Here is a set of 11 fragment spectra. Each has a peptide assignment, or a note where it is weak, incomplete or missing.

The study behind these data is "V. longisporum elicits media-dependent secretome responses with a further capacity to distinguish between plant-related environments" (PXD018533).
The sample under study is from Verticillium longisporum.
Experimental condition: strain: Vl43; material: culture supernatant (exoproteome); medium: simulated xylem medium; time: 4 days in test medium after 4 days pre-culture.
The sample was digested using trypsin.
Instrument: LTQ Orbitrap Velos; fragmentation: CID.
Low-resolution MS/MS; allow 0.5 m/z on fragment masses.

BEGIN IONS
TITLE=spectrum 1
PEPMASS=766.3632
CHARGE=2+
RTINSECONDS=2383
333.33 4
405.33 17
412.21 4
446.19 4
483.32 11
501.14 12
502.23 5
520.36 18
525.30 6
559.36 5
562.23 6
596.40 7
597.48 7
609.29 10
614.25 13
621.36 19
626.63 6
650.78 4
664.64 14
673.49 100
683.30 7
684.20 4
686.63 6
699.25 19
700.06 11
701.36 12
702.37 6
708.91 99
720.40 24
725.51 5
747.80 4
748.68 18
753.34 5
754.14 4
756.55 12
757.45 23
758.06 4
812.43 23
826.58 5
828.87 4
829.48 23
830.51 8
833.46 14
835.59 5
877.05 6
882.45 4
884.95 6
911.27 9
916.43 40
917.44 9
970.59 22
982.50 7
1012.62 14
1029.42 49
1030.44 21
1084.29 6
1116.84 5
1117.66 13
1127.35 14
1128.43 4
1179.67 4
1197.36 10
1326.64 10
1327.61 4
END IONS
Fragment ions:
405.33 → y_4
520.36 → y_5 +N[Deamidated]
621.36 → y_6 +T
720.40 → y_7 +V
833.46 → y_8 +I
970.59 → y_9 +H
1117.66 → y_10 +F
559.36 → y_10²⁺
673.49 → y_12²⁺ +PM
708.91 → y_13²⁺ +A
562.23 → b_5
699.25 → b_6 +H
812.43 → b_7 +I
1012.62 → b_9 +VT
664.64 → y_12-H2O²⁺
757.45 → precursor-H2O²⁺
700.06 → b_6 13C
Proposed peptide: DAPMFHIVTN[Deamidated]GNSK (confidence 0.98)
Calculated mass: 1530.7137 Da; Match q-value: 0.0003

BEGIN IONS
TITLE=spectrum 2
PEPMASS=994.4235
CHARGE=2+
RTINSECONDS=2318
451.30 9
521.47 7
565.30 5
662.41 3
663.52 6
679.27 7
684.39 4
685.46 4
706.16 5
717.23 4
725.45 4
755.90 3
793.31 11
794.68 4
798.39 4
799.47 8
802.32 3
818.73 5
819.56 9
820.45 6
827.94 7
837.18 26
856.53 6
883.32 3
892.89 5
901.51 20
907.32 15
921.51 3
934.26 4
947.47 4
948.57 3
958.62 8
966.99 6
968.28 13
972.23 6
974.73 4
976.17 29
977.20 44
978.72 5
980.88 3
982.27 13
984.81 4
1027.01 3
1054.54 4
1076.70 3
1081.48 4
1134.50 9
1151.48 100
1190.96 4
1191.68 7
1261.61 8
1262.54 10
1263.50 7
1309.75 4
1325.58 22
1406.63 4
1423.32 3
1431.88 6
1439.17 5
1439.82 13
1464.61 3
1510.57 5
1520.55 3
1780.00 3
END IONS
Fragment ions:
451.30 → y_3 +FER
565.30 → y_4 +N
679.27 → y_5 +N
793.31 → y_6 +N
907.32 → y_7 +N
1054.54 → y_8 +F
1151.48 → y_9 +P
1325.58 → y_10 +C[Propionamide]
1439.82 → y_11 +N
1510.57 → y_12 +A
755.90 → y_12²⁺
799.47 → y_13²⁺ +S
827.94 → y_14²⁺ +G
901.51 → y_15²⁺ +F
958.62 → y_16²⁺ +D
837.18 → b_8
934.26 → b_9 +P
1081.48 → b_10 +F
1134.50 → y_9-NH3
1406.63 → b_13-NH3
1520.55 → b_14-NH3
Proposed peptide: ADFGSANC[Propionamide]PFNNNNFER (confidence 0.90)
Calculated mass: 1986.8279 Da; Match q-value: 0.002

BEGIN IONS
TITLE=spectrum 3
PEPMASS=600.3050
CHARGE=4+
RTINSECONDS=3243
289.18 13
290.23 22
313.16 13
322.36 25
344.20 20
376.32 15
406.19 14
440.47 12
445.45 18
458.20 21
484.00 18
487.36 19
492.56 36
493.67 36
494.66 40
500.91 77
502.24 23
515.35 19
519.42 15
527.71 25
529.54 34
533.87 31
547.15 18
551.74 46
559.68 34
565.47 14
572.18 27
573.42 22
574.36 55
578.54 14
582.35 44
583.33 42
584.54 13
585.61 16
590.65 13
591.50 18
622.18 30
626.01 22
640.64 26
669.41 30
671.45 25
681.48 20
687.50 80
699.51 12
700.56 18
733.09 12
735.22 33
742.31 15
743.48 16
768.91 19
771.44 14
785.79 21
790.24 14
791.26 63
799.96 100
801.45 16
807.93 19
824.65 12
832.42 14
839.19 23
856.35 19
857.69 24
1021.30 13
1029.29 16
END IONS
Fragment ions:
487.36 → y_5
574.36 → y_6 +S
687.50 → y_7 +I
699.51 → y_14²⁺
622.18 → b_13²⁺
743.48 → b_15²⁺ +QN
799.96 → b_16²⁺ +I
Proposed peptide: GGHN[Deamidated]TDGFDVGNAQNILISGAIVK (confidence 0.40); else GGHNTDGFDVGN[Deamidated]AQNILISGAIVK (confidence 0.25); else GGHNTDGFDVGNAQN[Deamidated]ILISGAIVK (confidence 0.10); else GGHNTDGFDVGNAQ[Deamidated]NILISGAIVK (confidence 0.10)

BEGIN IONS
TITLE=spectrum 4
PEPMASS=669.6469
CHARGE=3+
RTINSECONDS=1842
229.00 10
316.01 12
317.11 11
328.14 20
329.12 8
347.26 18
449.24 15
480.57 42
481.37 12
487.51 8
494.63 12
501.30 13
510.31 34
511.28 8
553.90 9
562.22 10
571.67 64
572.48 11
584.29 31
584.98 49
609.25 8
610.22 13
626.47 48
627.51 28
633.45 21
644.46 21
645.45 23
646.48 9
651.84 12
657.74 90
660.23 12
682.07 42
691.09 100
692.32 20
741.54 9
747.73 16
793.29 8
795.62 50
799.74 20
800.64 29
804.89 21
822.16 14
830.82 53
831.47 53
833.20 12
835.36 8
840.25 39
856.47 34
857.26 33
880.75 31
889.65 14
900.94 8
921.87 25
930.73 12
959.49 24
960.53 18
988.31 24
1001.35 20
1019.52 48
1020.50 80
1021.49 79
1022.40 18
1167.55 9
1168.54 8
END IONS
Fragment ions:
347.26 → y_3 +TVK
835.36 → y_8
1019.52 → y_10 +PS
510.31 → y_10²⁺
553.90 → y_11²⁺ +S
691.09 → y_13²⁺ +N[Deamidated]C[Carbamidomethyl]
747.73 → y_14²⁺ +I
804.89 → y_15²⁺ +N
840.25 → y_16²⁺ +A
229.00 → b_2 +NN
328.14 → b_3 +V
626.47 → b_6 +ANI
741.54 → b_7 +N[Deamidated]
988.31 → b_9 +C[Carbamidomethyl]S
494.63 → b_9²⁺
830.82 → b_16²⁺
609.25 → b_6-NH3
921.87 → b_18-H2O²⁺
Proposed peptide: NNVANIN[Deamidated]C[Carbamidomethyl]SPSGTC[Carbamidomethyl]GITVK (confidence 0.60); else NNVAN[Deamidated]INC[Carbamidomethyl]SPSGTC[Carbamidomethyl]GITVK (confidence 0.35)

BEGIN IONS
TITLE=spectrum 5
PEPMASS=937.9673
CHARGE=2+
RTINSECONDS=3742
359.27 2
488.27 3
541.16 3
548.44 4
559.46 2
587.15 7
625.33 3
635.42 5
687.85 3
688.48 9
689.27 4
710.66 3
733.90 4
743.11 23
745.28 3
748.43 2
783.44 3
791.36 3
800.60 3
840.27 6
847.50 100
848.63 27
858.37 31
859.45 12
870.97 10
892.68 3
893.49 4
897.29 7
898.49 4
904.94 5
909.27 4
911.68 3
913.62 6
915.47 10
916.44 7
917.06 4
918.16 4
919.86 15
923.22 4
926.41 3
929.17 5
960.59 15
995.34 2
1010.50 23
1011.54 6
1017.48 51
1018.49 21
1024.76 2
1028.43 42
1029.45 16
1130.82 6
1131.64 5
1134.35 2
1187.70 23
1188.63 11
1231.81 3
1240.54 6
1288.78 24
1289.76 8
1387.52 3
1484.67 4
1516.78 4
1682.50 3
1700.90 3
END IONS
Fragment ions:
359.27 → y_3 +ALR
635.42 → y_5 +FE
847.50 → y_7 +PD
960.59 → y_8 +L
1017.48 → y_9 +G
1130.82 → y_10 +L
1187.70 → y_11 +G
1288.78 → y_12 +T
743.11 → y_14²⁺ +PV
800.60 → y_15²⁺ +D
587.15 → b_5
688.48 → b_6 +T
745.28 → b_7 +G
858.37 → b_8 +L
915.47 → b_9 +G
1028.43 → b_10 +L
1240.54 → b_12 +PD
1516.78 → b_14 +FE
1700.90 → b_16 +AL
1010.50 → b_10-H2O
929.17 → precursor-H2O²⁺
848.63 → y_7 13C
859.45 → b_8 13C
916.44 → b_9 13C
1011.54 → b_10-H2O 13C
1018.49 → y_9 13C
1029.45 → b_10 13C
1131.64 → y_10 13C
1188.63 → y_11 13C
1289.76 → y_12 13C
Proposed peptide: GW[Dioxidation]DPVTGLGLPDFEALR (confidence 0.85)
Calculated mass: 1873.9210 Da; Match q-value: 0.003

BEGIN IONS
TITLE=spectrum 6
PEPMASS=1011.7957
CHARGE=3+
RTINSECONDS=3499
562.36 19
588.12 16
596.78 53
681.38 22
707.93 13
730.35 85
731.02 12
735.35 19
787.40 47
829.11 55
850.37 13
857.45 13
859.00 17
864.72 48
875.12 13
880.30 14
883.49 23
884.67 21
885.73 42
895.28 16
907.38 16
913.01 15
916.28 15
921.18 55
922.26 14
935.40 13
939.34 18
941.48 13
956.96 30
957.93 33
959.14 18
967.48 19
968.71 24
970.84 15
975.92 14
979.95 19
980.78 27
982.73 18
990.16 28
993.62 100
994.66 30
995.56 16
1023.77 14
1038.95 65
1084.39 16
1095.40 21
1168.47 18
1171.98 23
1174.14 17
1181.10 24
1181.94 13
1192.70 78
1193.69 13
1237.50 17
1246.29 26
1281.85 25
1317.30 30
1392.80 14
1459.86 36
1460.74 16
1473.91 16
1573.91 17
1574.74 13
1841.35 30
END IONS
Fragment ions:
859.00 → y_16²⁺
1038.95 → y_19²⁺ +C[Carbamidomethyl]EA
1095.40 → y_20²⁺ +L
731.02 → b_8
1246.29 → b_12
1317.30 → b_13 +A
829.11 → b_16²⁺ +Q[Deamidated]NP
939.34 → b_10-H2O
Proposed peptide: LSGDDADGLLC[Carbamidomethyl]EAQ[Deamidated]NPGLPSEVITC[Carbamidomethyl]GESK (confidence 0.20); else LSGDDADGLLC[Carbamidomethyl]EAQN[Deamidated]PGLPSEVITC[Carbamidomethyl]GESK (confidence 0.15)

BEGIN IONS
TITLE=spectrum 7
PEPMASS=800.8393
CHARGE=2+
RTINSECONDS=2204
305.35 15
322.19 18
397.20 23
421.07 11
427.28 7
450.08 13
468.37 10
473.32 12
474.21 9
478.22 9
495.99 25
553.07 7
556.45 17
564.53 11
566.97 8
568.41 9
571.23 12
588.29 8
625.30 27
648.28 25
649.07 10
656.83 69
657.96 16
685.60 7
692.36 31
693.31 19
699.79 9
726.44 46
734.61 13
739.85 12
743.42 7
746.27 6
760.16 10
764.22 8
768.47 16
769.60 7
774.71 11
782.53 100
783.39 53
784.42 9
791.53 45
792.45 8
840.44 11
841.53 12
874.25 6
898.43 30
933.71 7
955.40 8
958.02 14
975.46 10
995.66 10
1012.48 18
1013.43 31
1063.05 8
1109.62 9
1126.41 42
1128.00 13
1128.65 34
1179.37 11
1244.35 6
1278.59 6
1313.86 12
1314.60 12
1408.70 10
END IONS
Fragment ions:
322.19 → y_2 +M[Oxidation]R
568.41 → y_4 +FV
625.30 → y_5 +G
726.44 → y_6 +T
841.53 → y_7 +D
898.43 → y_8 +G
1013.43 → y_9 +N[Deamidated]
1128.65 → y_10 +N[Deamidated]
1314.60 → y_11 +W
473.32 → b_4
588.29 → b_5 +N[Deamidated]
760.16 → b_7 +N[Deamidated]G
571.23 → b_5-NH3
743.42 → b_7-NH3
791.53 → precursor-H2O²⁺
Proposed peptide: NTAWN[Deamidated]N[Deamidated]GDTGFVM[Oxidation]R (confidence 0.95)
Calculated mass: 1599.6624 Da; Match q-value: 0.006

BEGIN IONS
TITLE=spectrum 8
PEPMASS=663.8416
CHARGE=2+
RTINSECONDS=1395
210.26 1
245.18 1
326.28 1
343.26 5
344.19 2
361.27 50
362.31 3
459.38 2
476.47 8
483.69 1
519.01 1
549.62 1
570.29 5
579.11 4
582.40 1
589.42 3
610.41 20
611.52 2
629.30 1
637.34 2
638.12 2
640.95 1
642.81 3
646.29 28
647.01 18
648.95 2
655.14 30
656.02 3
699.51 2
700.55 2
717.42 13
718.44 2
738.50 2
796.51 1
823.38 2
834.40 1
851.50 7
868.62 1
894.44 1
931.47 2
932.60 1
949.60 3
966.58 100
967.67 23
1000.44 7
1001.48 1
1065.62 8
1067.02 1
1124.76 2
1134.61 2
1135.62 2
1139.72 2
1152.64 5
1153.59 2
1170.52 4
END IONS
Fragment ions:
361.27 → y_3 +VSR
476.47 → y_4 +D
589.42 → y_5 +L
717.42 → y_6 +Q
1000.44 → y_9 +N[Ammonia-loss]GE
579.11 → y_10²⁺ +R
610.41 → b_6
851.50 → b_8 +QL
966.58 → b_9 +D
1065.62 → b_10 +V
1152.64 → b_11 +S
343.26 → y_3-H2O
700.55 → y_6-NH3
949.60 → b_9-NH3
1134.61 → b_11-H2O
655.14 → precursor-H2O²⁺
362.31 → y_3 13C
611.52 → b_6 13C
718.44 → y_6 13C
967.67 → b_9 13C
1001.48 → y_9 13C
1153.59 → b_11 13C
Proposed peptide: GLRN[Ammonia-loss]GEQLDVSR (confidence 0.70)

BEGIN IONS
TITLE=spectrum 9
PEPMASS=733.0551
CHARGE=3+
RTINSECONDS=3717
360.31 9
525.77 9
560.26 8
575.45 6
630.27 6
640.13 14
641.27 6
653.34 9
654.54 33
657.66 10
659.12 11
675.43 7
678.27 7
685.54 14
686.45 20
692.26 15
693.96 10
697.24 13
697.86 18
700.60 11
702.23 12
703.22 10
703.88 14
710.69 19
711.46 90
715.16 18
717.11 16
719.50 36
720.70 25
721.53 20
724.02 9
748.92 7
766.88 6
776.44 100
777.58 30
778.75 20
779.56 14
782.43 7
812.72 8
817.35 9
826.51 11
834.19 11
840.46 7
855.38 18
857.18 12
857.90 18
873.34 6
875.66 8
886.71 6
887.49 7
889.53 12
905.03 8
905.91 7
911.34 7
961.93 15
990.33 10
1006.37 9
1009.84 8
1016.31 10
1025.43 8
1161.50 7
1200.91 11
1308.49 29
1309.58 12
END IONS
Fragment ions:
719.50 → y_6
360.31 → y_6²⁺
776.44 → y_7 +G
889.53 → y_8 +L
697.86 → y_13²⁺
1161.50 → b_11
1308.49 → b_12 +F
654.54 → b_12²⁺
711.46 → b_13²⁺ +L
961.93 → b_18²⁺
887.49 → b_8-H2O
777.58 → y_7 13C
1309.58 → b_12 13C
Proposed peptide: LAN[Deamidated]DLLYTGAQFLGPYALQK (confidence 0.55); else LANDLLYTGAQ[Deamidated]FLGPYALQK (confidence 0.20)

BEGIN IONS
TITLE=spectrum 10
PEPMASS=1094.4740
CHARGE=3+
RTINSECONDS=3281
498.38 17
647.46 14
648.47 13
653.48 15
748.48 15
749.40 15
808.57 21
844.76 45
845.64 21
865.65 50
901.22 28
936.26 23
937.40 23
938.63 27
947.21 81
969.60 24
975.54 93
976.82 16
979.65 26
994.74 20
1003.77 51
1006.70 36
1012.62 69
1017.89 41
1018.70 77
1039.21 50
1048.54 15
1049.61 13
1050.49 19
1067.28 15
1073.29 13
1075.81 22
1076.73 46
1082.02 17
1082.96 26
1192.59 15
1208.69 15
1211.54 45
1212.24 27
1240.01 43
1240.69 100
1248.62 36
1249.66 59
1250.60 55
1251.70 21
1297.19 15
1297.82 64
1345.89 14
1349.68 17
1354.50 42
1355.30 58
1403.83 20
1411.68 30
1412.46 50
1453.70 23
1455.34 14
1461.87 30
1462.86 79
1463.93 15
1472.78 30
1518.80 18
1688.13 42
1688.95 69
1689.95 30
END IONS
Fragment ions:
653.48 → y_11²⁺
947.21 → y_15²⁺
1003.77 → y_16²⁺ +L
1039.21 → y_17²⁺ +A
1211.54 → y_20²⁺ +PFT
1240.01 → y_21²⁺ +G
1297.82 → y_22²⁺ +N[Deamidated]
1354.50 → y_23²⁺ +N
1411.68 → y_24²⁺ +N
979.65 → b_17-H2O²⁺
865.65 → y_14²⁺ or y_22³⁺
Proposed peptide: DIETNNN[Deamidated]GPFTALYNYM[Oxidation]NSGHVQTEDYR picked at isotope +1 (confidence 0.35); else DIETNNN[Deamidated]GPFTALYNYM[Oxidation]NSGHVQ[Deamidated]TEDYR (confidence 0.20); else DIETNNNGPFTALYNYM[Oxidation]N[Deamidated]SGHVQTEDYR picked at isotope +1 (confidence 0.10); else DIETN[Deamidated]NNGPFTALYNYM[Oxidation]NSGHVQ[Deamidated]TEDYR (confidence 0.05)

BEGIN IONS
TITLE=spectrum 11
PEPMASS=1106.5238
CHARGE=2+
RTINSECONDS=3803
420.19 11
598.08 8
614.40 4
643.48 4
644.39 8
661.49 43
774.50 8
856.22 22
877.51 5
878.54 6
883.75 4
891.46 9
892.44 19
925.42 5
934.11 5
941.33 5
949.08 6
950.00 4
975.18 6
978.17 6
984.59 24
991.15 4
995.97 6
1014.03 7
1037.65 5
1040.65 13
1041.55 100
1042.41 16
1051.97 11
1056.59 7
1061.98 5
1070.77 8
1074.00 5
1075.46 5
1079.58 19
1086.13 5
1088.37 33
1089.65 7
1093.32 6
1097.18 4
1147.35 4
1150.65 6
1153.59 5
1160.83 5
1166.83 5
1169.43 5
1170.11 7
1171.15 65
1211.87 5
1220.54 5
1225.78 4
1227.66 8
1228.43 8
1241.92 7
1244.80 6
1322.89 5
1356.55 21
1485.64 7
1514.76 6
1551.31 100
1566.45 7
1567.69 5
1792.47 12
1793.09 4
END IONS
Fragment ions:
420.19 → y_4
661.49 → y_6 +QI
774.50 → y_7 +I
984.59 → y_9 +PL
1041.55 → y_10 +G
1356.55 → y_12 +WE
1485.64 → y_13 +E
598.08 → b_5
856.22 → b_7 +EE
1171.15 → b_9 +WE
1551.31 → b_13
1792.47 → b_15 +QI
644.39 → y_6-NH3
Proposed peptide: [Formyl]-TTFGYEEWEGPLIQISGEK (confidence 0.90)
Calculated mass: 2211.0372 Da; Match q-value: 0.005